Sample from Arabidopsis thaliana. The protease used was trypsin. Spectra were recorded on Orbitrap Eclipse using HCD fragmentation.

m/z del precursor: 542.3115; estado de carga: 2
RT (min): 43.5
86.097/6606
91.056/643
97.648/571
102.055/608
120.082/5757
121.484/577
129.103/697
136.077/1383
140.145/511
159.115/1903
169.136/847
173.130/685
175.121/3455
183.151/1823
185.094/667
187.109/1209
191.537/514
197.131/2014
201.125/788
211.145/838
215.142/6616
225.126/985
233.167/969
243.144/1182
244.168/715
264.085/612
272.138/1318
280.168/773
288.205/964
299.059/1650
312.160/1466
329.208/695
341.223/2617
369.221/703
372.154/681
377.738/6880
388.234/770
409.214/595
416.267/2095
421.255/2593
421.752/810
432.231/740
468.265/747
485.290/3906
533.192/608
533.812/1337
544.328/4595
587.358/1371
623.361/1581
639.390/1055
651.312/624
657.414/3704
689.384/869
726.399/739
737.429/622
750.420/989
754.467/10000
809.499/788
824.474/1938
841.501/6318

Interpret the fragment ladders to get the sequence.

With a charge of 2+, the precursor at m/z 542.3115 amounts to 1082.608 Da as a neutral molecule.

The y-ion series, read from the C-terminus, with a start of 19.018 (water plus a proton):
y1 175.121: +156.103 = R
y2 288.205: +113.084 = L/I
y3 416.267: +128.062 = Q
y4 544.328: +128.061 = Q
y5 657.414: +113.086 = L/I
y6 754.467: +97.053 = P
y7 841.501: +87.034 = S
From the final y ion to the whole peptide (MH+): 242.11 = a gap (could be E + L/I, or N + Q, in either order)

Result: [242.11]SPLQQLR, incomplete where a mass is shown. Read L as L or I.

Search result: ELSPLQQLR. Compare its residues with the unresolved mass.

242.11 = EL (calculated 242.127)
The whole peptide comes to 1082.608 Da, against 1082.608 measured.

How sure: confident, 99%
Marked peaks:
175.121: y1
288.205: y2
416.267: y3
544.328: y4
657.414: y5
329.208: y5++
754.467: y6
377.738: y6++
841.501: y7
421.255: y7++
369.221: y6-NH3++
824.474: y7-NH3
225.126: b2-H2O
312.160: b3-H2O
409.214: b4-H2O
102.055: a1
215.142: a2
533.812: p-NH3++
173.130: int LS-CO
183.151: int PL-CO
185.094: int SP
201.125: int LS
211.145: int PL
86.097: L/I immonium